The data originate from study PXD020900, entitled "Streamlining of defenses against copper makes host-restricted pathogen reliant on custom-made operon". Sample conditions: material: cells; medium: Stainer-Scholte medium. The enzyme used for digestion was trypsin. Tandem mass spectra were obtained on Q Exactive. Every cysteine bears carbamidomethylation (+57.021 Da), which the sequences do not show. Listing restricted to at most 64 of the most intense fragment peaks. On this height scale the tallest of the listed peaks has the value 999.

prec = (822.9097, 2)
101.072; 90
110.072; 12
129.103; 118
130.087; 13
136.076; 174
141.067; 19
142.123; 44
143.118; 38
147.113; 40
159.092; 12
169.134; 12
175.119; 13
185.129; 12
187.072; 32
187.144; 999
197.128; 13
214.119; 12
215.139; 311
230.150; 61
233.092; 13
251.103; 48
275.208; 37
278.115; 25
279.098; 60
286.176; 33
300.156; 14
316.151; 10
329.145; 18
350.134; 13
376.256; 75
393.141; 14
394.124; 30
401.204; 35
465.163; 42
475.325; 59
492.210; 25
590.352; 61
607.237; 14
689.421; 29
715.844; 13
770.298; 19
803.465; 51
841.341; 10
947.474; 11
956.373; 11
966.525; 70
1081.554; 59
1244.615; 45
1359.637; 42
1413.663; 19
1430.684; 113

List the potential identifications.
TIADYDYNVDVTKK (99%)

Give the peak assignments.
129.103 y1-H2O+; 130.087 y1-NH3+; 136.076 Imm-Y; 147.113 y1+; 185.129 int IA; 187.072 int AD; 187.144 a2+; 197.128 b2-H2O+; 214.119 int NV; 215.139 b2+; 230.150 int TK; 251.103 int DY-CO; 275.208 y2+; 278.115 int YN; 279.098 int DY; 286.176 b3+; 300.156 int IAD; 316.151 int DVT; 329.145 int NVD; 350.134 int ADY; 376.256 y3+; 393.141 int DYN; 394.124 int DYD; 401.204 b4+; 465.163 int ADYD; 475.325 y4+; 492.210 int DYNV; 590.352 y5+; 689.421 y6+; 715.844 y12++; 803.465 y7+; 966.525 y8+; 1081.554 y9+; 1244.615 y10+; 1359.637 y11+; 1413.663 y12-NH3+; 1430.684 y12+

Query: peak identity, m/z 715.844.
m/z 715.844 is due to y12++, that is, the last 12 residues (ADYDYNVDVTKK), charge 2+.